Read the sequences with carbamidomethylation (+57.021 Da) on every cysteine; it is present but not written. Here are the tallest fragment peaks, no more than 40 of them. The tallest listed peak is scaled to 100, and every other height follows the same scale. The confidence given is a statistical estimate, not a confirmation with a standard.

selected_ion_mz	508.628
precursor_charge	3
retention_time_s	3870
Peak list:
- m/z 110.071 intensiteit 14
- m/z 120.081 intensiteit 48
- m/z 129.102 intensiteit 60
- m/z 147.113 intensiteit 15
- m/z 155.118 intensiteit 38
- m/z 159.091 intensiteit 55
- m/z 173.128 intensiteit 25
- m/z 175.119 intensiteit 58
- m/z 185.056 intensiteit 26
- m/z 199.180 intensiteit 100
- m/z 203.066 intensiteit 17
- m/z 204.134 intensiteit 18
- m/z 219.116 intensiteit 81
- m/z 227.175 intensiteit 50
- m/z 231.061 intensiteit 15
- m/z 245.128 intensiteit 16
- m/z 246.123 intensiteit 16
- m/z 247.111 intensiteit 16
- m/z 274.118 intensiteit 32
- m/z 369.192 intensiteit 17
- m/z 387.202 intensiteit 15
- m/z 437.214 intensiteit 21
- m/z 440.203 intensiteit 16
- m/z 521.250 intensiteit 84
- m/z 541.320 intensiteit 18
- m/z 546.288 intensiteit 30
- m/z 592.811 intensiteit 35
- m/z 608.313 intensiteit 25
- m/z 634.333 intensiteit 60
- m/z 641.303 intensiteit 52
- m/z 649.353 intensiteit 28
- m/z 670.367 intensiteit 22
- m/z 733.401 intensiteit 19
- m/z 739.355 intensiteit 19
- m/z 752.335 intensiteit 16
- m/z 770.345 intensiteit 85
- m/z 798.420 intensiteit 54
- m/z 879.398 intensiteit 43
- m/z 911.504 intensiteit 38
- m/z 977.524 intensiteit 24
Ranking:
1) ILISWLQETHRK (almost certain)
Mods: none; Formula: C70H114N20O18; Calculated mass: 1522.8620 Da; Intensity explained: 37%; Bonds covered: 7 of 11; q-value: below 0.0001; Organism: Dicentrarchus labrax
What each peak is: 147.113 y1, 541.320 y4, 670.367 y5, 798.420 y6, 911.504 y7, 592.811 y9++, 649.353 y10++, 227.175 b2, 129.102 y1-H2O, 199.180 a2, 369.192 ISW-H2O internal, 387.202 ISW internal, 110.071 imm H, 159.091 imm W
Probable second peptide in the scan: DDQGKPFVLSCVR/3 at m/z 507.59, with 175.119 y1, 231.061 b2, 521.250 y4, 634.333 y5, 733.401 y6, 977.524 y8

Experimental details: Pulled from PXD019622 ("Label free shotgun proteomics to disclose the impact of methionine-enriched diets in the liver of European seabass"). Sample species: Dicentrarchus labrax. Conditions of this sample: material: liver; time: 85 days of feeding. Digested with trypsin. For these measurements the instrument was Q Exactive.